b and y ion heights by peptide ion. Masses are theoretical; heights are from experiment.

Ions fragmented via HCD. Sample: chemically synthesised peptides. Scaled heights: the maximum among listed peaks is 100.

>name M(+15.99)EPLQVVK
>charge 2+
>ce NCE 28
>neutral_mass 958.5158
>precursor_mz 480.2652
147.113;10 = y1
246.181;5 = y2
277.085;24 = b2
342.226;20 = y6++
345.250;4 = y3
473.308;5 = y4
586.392;5 = y5
615.281;2 = b5
683.445;100 = y6
714.349;3 = b6
812.488;4 = y7
//

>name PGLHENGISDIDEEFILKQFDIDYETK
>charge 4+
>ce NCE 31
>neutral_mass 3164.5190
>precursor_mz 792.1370
147.113;9 = y1
155.081;4 = b2
248.160;38 = y2
267.637;1 = b5++
268.166;2 = b3
324.659;8 = b6++
353.169;42 = b7++
377.203;6 = y3
405.224;13 = b4
409.711;18 = b8++
453.227;19 = b9++
510.741;100 = b10++
534.267;14 = b5
540.266;35 = y4
567.283;4 = b11++
624.796;32 = b12++
643.817;16 = y10++
648.310;9 = b6
655.293;25 = y5
678.330;3 = y16+++
689.318;17 = b13++
700.359;17 = y11++
705.331;82 = b7
753.839;18 = b14++
756.901;13 = y12++
768.377;24 = y6
818.416;39 = b8
827.373;11 = b15++
830.435;30 = y13++
883.404;22 = y7
883.915;2 = b16++
894.956;19 = y14++
905.448;10 = b9
940.457;3 = b17++
959.478;24 = y15++
1004.489;5 = y25+++
1016.991;72 = y16++
1020.474;54 = b10
1023.496;4 = y26+++
1030.473;26 = y8
1068.534;2 = b19++
1073.533;18 = y17++
1131.047;16 = y18++
1133.559;10 = b11
1158.531;27 = y9
1174.563;45 = y19++
1199.582;2 = b21++
1248.585;8 = b12
1286.626;21 = y10
1399.710;17 = y11
1512.794;4 = y12
//

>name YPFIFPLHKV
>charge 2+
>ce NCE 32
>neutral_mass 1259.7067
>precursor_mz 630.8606
118.086;3 = y1
246.181;45 = y2
261.123;54 = b2
370.726;2 = y6++
383.240;49 = y3
408.192;53 = b3
496.324;4 = y4
500.803;10 = y8++
521.276;18 = b4
549.329;95 = y9++
572.321;10 = b9++
593.377;93 = y5
668.344;9 = b5
740.445;100 = y6
853.529;63 = y7
878.481;9 = b7
1000.598;77 = y8
1015.540;7 = b8
1097.651;14 = y9
//

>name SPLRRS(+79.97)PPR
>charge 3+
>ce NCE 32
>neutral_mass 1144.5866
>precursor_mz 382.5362
175.119;45 = y1
185.092;5 = b2
185.116;4 = y3++
272.172;13 = y2
298.176;4 = b3
305.693;20 = b5++
369.224;100 = y3
389.192;11 = b6++
454.277;4 = b4
486.245;3 = b8++
529.785;3 = y8++
//

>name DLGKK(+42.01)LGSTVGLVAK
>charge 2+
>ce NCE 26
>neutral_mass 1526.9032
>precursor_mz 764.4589
147.113;20 = y1
218.150;30 = y2
229.118;5 = b2
286.140;3 = b3
317.218;22 = y3
414.235;15 = b4
487.324;29 = y5
549.811;13 = b11++
584.340;37 = b5
586.392;10 = y6
606.353;10 = b12++
621.893;30 = y12++
650.403;100 = y13++
655.888;12 = b13++
687.440;8 = y7
697.424;45 = b6
706.945;86 = y14++
754.446;5 = b7
774.472;18 = y8
831.493;93 = y9
944.578;84 = y10
1041.594;10 = b10
1098.615;5 = b11
1114.683;82 = y11
1211.699;14 = b12
1299.799;5 = y13
1310.768;15 = b13
1381.805;4 = b14
//

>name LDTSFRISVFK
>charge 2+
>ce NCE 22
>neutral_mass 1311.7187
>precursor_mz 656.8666
147.113;16 = y1
229.118;4 = b2
294.181;21 = y2
330.166;1 = b3
393.250;3 = y3
480.282;2 = y4
492.287;1 = y8++
510.280;1 = b9++
542.811;100 = y9++
583.814;2 = b10++
593.366;2 = y5
600.325;7 = y10++
720.367;2 = b6
749.467;1 = y6
833.452;2 = b7
896.535;1 = y7
920.484;4 = b8
983.567;2 = y8
1019.552;18 = b9
1084.615;3 = y9
1166.620;16 = b10
//

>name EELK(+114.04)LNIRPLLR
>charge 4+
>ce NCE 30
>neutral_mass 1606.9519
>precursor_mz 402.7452
175.119;13 = y1
249.674;3 = y4++
259.092;5 = b2
288.203;2 = y2
327.724;8 = y5++
384.266;36 = y6++
401.287;1 = y3
412.935;2 = y9+++
441.288;95 = y7++
450.630;4 = y10+++
497.830;100 = y8++
498.340;68 = y4
618.899;10 = y9++
//

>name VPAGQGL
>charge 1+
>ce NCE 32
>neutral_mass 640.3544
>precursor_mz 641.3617
197.128;31 = b2
268.166;14 = b3
317.182;7 = y3
325.187;8 = b4
374.203;10 = y4
453.246;39 = b5
510.267;12 = b6
542.293;100 = y6
//

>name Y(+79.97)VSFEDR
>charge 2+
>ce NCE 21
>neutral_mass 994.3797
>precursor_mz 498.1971
175.119;2 = y1
290.146;4 = y2
327.148;1 = y5++
343.105;25 = b2
419.188;9 = y3
430.137;7 = b3
566.257;14 = y4
653.289;100 = y5
752.357;2 = y6
//

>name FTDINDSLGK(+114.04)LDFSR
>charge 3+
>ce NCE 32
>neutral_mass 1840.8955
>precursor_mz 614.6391
175.119;9 = y1
249.123;26 = b2
262.151;16 = y2
364.150;21 = b3
409.219;46 = y3
440.238;10 = y6++
468.749;12 = y7++
477.234;3 = b4
524.246;64 = y4
568.807;7 = y9++
591.277;2 = b5
626.320;13 = y10++
637.330;87 = y5
683.341;21 = y11++
706.304;4 = b6
739.884;7 = y12++
790.883;5 = b13++
793.336;2 = b7
797.397;9 = y13++
847.921;6 = y14++
879.468;24 = y6
936.490;100 = y7
1049.574;25 = y8
1136.606;26 = y9
1251.633;18 = y10
1365.676;17 = y11
//

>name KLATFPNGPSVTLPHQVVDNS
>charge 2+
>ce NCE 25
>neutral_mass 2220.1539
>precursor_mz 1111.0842
561.340;78 = b5
772.435;11 = b7
830.918;22 = y16++
844.960;44 = b16++
894.494;89 = b17++
895.427;89 = y8
944.028;89 = b18++
1001.541;100 = b19++
1008.511;11 = y9
1058.563;56 = b20++
1109.559;11 = y10
1326.742;44 = b13
//

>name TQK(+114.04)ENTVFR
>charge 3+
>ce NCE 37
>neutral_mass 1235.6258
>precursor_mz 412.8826
175.119;50 = y1
230.114;16 = b2
322.187;100 = y2
421.256;50 = y3
522.303;30 = y4
601.294;4 = b4
636.346;20 = y5
765.389;15 = y6
//

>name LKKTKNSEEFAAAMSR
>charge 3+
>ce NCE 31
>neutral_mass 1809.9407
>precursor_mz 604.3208
175.119;14 = y1
242.186;23 = b2
262.151;8 = y2
268.136;2 = y5++
303.655;2 = y6++
357.237;2 = b6++
370.281;3 = b3
377.189;3 = y7++
393.191;22 = y3
400.753;2 = b7++
464.229;53 = y4
465.274;8 = b8++
471.329;4 = b4
529.796;27 = b9++
535.266;100 = y5
599.424;2 = b5
603.330;25 = b10++
606.303;85 = y6
638.848;24 = b11++
670.817;10 = y12++
674.367;10 = b12++
709.886;4 = b13++
713.467;1 = b6
721.341;16 = y13++
753.371;40 = y7
785.388;66 = y14++
818.922;1 = b15++
849.436;8 = y15++
882.414;17 = y8
929.541;3 = b8
1011.456;3 = y9
1058.584;6 = b9
1098.488;5 = y10
1205.652;2 = b10
1212.531;5 = y11
//